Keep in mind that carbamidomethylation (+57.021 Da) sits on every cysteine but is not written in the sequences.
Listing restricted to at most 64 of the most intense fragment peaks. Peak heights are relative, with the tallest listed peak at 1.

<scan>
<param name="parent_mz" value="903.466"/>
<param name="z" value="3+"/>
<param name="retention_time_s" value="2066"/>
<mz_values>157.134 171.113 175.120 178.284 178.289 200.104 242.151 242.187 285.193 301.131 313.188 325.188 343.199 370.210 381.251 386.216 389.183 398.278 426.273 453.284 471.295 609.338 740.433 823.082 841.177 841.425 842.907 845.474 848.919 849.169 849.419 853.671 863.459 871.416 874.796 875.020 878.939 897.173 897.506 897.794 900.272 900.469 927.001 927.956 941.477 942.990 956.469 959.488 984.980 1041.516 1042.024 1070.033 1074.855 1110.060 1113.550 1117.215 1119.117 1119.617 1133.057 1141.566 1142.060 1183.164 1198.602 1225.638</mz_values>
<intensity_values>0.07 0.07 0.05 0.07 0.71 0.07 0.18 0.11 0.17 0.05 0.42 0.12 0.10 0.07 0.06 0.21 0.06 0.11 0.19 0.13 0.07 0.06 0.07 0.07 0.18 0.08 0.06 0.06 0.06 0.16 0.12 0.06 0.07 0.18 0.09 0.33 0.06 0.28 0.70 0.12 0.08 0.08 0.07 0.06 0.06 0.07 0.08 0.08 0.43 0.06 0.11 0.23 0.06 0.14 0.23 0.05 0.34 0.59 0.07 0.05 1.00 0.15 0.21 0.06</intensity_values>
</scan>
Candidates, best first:
- IGAAIGSGIGGLGLIEENHTSLM[+15.9949]N[+0.9840]GGPR | likely, 80%
- IGAAIGSGIGGLGLIEEN[+0.9840]HTSLM[+15.9949]NGGPR | unlikely, 10%
Positional isomers that this scan does not fully resolve.
From protein: 3-oxoacyl-[acyl-carrier-protein] synthase 2 (fabF, P0AAI7); Protein positions: 101-128; Protein's organism: Escherichia coli; Precursor neutral mass: 2707.376 Da
Peak annotations for the leading candidate: 1142.060 = y23^2, 984.980 = y19^2, 313.188 = b4, 1113.550 = y22^2, 1070.033 = y21^2, 1198.602 = y24^2, 386.216 = y4, 426.273 = b5, 871.416 = y16^2, 242.151 = b3, 285.193 = a4, 1110.060 = y23-CH4SO^2, 897.794 = precursor-NH3^3, 398.278 = a5, 1042.024 = y20^2 M+1, 956.469 = y18^2, 740.433 = b9, 823.082 = y25^3, 1133.057 = y23-H2O^2, 171.113 = b2, 200.104 = GAA internal, 1041.516 = y20^2, 927.956 = y17^2, 842.907 = y15^2, 609.338 = b8-H2O, 175.120 = y1

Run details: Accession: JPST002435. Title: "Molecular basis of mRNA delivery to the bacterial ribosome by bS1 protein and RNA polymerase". Species: Escherichia coli. Sample conditions: fraction: peptide SEC fraction 6. The peptides result from digestion with trypsin. Spectra from Orbitrap Fusion Lumos, fragmentation method HCD.